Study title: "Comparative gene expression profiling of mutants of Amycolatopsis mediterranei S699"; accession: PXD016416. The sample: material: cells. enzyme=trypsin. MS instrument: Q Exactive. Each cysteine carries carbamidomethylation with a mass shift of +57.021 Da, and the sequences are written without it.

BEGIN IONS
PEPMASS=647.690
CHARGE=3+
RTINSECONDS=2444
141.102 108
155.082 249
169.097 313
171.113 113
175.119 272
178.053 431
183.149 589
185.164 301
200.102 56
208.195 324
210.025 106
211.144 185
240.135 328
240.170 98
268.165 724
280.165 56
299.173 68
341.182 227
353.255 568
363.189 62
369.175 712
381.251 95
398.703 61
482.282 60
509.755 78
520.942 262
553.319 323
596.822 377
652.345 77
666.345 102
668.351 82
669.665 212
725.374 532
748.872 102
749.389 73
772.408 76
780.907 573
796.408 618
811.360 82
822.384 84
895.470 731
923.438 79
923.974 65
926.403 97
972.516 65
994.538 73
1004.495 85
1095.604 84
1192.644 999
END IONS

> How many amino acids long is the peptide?
It contains 20 residues.

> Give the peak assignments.
141.102 internal PA-CO; 155.082 internal GP; 169.097 internal PA; 171.113 b2; 175.119 y1; 183.149 internal PL-CO; 211.144 internal PL; 240.135 internal PAA; 240.170 a3; 268.165 b3; 353.255 a4; 363.189 y7++; 369.175 internal PAAE; 381.251 b4; 398.703 y8++; 482.282 y4; 553.319 y5; 596.822 y12++; 652.345 y13-H2O++; 668.351 y6; 725.374 y7; 772.408 y16-NH3++; 780.907 y16++; 796.408 y8; 895.470 y9; 994.538 y10; 1095.604 y11; 1192.644 y12

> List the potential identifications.
LGPLPAAEPTVVAGDAHAVR (confidence 99%)

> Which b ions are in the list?
b2, b3 and b4.

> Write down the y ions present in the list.
y1, y4, y5, y6, y7, y8, y9, y10, y11, y12 and y16.